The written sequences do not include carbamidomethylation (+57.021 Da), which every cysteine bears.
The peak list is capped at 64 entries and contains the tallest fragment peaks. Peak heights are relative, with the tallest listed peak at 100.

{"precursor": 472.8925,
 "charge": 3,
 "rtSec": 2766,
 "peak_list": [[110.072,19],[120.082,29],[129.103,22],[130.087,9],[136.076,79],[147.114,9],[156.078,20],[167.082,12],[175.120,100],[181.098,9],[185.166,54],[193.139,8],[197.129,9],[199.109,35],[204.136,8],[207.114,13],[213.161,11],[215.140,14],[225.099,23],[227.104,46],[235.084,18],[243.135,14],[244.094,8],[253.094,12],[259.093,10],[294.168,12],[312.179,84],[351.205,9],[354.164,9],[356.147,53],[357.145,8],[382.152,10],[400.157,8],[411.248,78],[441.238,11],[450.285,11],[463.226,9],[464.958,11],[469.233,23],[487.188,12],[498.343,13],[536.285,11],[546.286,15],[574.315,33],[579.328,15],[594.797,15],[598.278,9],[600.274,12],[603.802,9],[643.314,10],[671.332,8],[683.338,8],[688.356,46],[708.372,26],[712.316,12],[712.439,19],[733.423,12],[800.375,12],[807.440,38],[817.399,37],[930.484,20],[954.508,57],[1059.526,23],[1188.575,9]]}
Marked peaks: y1 +R at 175.120, y2 +H at 312.179, y3 +V at 411.248, y4 +Y at 574.315, y5 +N at 688.356, y6 +E at 817.399, y7 +I at 930.484, y8 +E at 1059.526, y9 +E at 1188.575, y10^2 +P at 643.314, b4 at 487.188, b5 +I at 600.274, y2-18 at 294.168, y5-17 at 671.332, y6-17 at 800.375, internal-PE-28 at 199.109, internal-EI-28 at 215.140, internal-PE at 227.104, internal-EI at 243.135, internal-EN at 244.094, internal-EE at 259.093, internal-PEE at 356.147, internal-PEEI at 469.233, internal-PEEIE at 598.278, internal-PEEIEN at 712.316, imm. H at 110.072, imm. Y at 136.076
Best candidate: MPEEIENYVHR [firm, 99%]
Mods: none
Error: +3.8 ppm
Explained intensity: 58%
Bonds covered: 10 of 10
Protein: Probable ATP-dependent RNA helicase DDX41 (DDX41, Q9UJV9)
Residues: 509-519
Species: Homo sapiens
Observed mass: 1415.656 Da
Stretches of unproven order: none

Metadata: This one is from Homo sapiens. The experiment used HCD for fragmentation.